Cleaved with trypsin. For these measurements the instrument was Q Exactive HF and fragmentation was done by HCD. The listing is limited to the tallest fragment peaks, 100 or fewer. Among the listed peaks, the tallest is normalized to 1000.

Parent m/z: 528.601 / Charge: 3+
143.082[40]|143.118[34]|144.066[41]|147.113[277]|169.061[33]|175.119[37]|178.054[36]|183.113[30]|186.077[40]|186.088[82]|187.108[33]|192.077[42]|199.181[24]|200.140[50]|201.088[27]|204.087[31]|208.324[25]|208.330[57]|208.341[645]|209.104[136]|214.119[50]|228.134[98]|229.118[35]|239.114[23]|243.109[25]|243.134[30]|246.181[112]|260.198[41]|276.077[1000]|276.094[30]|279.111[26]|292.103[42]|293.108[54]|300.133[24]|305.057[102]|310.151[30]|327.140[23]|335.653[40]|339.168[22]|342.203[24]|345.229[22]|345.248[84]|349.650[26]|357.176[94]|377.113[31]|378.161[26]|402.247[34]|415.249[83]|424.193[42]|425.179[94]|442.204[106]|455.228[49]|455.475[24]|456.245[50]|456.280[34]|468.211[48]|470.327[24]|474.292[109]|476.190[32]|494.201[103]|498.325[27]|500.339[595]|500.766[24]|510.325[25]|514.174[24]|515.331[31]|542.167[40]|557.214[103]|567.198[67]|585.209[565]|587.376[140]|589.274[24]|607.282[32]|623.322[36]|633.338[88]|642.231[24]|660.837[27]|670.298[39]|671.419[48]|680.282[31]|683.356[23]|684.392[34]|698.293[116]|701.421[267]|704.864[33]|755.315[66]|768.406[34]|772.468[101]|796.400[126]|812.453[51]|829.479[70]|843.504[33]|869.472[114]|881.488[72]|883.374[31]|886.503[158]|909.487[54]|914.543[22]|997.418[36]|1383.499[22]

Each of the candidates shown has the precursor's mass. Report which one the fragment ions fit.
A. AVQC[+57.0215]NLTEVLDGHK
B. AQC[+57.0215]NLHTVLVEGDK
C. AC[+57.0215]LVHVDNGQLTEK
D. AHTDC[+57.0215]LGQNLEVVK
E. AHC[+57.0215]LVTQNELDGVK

Option D, AHTDC[+57.0215]LGQNLEVVK. In terms of matched b and y ions, the counts are 1 for A, 1 for B, 1 for C, 19 for D and 3 for E.

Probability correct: 99%
Peak annotations: y1 147.113 | y2 246.181 | y3 345.248 | y4 474.292 | y5 587.376 | y6 701.421 | y7 829.479 | y8 886.503 | b2 209.104 | b3 310.151 | b4 425.179 | b5 585.209 | b5^2 293.108 | b6 698.293 | b6^2 349.650 | b7 755.315 | b7^2 378.161 | b8 883.374 | b9 997.418 | y4-H2O 456.280 | y6-NH3 684.392 | y7-NH3 812.453 | y8-NH3 869.472 | b4-H2O^2 204.087 | b5-H2O 567.198 | b6-H2O 680.282 | a5 557.214 | a6 670.298 | int(GQN) 300.133 | int(NLE-H2O) 339.168 | int(LEV) 342.203 | int(NLE) 357.176 | int(TDC[+57.0215]) 377.113 | int(NLEV) 456.245 | int(HTDC[+57.0215]) 514.174